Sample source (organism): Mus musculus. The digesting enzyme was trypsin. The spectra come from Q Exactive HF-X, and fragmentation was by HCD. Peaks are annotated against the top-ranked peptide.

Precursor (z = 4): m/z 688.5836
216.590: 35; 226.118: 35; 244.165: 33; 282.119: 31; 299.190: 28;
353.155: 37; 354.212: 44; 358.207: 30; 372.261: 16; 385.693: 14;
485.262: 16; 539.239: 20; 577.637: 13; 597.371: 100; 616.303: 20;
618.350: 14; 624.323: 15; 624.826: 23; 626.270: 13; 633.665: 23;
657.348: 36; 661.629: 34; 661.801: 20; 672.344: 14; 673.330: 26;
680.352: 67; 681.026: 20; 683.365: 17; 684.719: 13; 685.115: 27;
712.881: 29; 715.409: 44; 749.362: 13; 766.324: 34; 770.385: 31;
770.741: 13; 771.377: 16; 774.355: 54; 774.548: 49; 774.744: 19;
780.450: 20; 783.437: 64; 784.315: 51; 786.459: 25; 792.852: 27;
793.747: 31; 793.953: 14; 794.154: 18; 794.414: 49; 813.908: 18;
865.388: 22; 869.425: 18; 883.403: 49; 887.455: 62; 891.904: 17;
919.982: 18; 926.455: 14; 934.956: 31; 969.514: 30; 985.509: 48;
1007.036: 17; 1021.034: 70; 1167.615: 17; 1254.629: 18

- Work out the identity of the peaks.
  244.165 [y2] | 282.119 [b3] | 299.190 [y5++] | 353.155 [b4] | 354.212 [int. PQK] | 372.261 [y3] | 485.262 [y8++] | 539.239 [b5] | 597.371 [y5] | 626.270 [b6] | 683.365 [y12-NH3++] | 766.324 [b8-H2O] | 783.437 [y7] | 792.852 [b15++] | 813.908 [y14++] | 865.388 [b9-H2O] | 869.425 [y15-NH3++] | 883.403 [b9] | 891.904 [b17++] | 926.455 [y16-NH3++] | 934.956 [y16++] | 969.514 [y8] | 1167.615 [y10] | 1254.629 [y11]

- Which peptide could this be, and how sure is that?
  SGHAWSGTVNQEDKSPTWGEPQKPK
Conf.: secure